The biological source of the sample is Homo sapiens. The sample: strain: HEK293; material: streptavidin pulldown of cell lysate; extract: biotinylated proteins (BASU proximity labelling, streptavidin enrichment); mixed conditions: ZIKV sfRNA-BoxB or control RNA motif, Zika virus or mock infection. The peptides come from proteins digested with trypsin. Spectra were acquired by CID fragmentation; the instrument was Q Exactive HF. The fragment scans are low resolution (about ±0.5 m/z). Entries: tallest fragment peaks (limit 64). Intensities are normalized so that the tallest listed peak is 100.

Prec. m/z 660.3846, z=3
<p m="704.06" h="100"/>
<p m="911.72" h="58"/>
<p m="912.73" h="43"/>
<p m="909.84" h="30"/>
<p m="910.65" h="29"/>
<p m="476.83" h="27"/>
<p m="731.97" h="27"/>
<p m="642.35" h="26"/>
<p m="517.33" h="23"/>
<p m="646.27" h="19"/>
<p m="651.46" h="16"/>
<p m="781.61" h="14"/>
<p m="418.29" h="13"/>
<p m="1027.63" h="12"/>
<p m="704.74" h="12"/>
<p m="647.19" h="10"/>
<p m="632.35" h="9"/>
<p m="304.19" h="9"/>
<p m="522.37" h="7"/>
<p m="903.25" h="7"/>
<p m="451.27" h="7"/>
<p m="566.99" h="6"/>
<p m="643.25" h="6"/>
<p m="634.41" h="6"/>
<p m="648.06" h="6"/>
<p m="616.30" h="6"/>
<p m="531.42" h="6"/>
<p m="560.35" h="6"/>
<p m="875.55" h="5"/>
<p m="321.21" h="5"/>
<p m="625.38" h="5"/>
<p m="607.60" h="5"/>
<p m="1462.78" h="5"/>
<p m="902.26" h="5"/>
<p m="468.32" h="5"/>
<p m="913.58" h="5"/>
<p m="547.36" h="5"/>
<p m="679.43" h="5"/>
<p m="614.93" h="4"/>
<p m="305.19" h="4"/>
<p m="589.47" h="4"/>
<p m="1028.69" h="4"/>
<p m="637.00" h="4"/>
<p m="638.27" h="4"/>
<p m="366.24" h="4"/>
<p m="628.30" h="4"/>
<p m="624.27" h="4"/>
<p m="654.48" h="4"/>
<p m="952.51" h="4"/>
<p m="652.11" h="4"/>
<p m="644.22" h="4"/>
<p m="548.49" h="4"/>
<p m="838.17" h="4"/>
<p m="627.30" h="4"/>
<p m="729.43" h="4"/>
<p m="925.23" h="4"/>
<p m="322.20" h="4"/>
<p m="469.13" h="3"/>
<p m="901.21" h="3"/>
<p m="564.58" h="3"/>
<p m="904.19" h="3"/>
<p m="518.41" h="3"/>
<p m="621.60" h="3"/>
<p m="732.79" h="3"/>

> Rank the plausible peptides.
[+304.2071]-LVPGLQDSEEK[+304.2071]R
How sure: 95%

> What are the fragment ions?
476.83: y5²⁺
731.97: y10²⁺
517.33: b2
646.27: y8-H2O²⁺ or y8-NH3²⁺
781.61: y11²⁺
418.29: b1
1027.63: b7
304.19: y2²⁺
903.25: b11²⁺
607.60: y2
1462.78: y10
1028.69: b7+i
952.51: y5
518.41: b2+i

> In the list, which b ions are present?
b1, b2, b7 and b11.

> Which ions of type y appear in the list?
y2, y5, y10 and y11.